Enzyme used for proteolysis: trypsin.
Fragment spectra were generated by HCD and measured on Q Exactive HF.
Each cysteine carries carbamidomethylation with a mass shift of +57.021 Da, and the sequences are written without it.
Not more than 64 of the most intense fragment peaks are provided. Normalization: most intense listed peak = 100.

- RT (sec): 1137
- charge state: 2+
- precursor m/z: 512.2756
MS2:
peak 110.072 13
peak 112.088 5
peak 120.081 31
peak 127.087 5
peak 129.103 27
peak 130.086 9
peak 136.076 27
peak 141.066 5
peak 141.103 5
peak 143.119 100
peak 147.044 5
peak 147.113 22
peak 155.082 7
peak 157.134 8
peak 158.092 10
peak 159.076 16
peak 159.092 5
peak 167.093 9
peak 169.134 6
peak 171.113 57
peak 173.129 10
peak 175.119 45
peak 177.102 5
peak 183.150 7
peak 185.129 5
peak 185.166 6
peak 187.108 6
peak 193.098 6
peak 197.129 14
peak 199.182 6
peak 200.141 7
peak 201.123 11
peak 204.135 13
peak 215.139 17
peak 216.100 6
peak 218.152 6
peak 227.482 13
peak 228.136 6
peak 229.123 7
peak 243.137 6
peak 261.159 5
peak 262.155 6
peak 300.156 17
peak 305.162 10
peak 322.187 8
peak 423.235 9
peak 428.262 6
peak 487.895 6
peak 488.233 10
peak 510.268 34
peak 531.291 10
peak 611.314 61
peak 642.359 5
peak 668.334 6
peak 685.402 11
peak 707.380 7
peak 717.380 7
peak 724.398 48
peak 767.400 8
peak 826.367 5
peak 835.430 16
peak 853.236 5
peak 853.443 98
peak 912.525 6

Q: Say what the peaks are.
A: 175.12 = y(1) +R, 322.19 = y(2) +F, 423.24 = y(3) +T, 510.27 = y(4) +S, 611.31 = y(5) +T, 724.40 = y(6) +L, 853.44 = y(7) +E, 171.11 = b(2) +AV, 300.16 = b(3) +E, 158.09 = y(1)-NH3, 305.16 = y(2)-NH3, 707.38 = y(6)-NH3, 835.43 = y(7)-H2O, 143.12 = a(2), 197.13 = internal LT-H2O, 215.14 = internal LT, 112.09 = imm R-NH3, 120.08 = imm F

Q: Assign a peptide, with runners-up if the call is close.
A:
1. AVELTSTFR	near certain

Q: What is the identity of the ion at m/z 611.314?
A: The m/z 611.314 peak is y(5), meaning the last 5 residues (TSTFR), charge 1+.

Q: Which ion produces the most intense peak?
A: Ion: a(2). m/z: 143.119. Corresponds to the first 2 residues (AV), charge 1+, minus CO.

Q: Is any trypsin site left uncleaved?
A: No missed cleavages.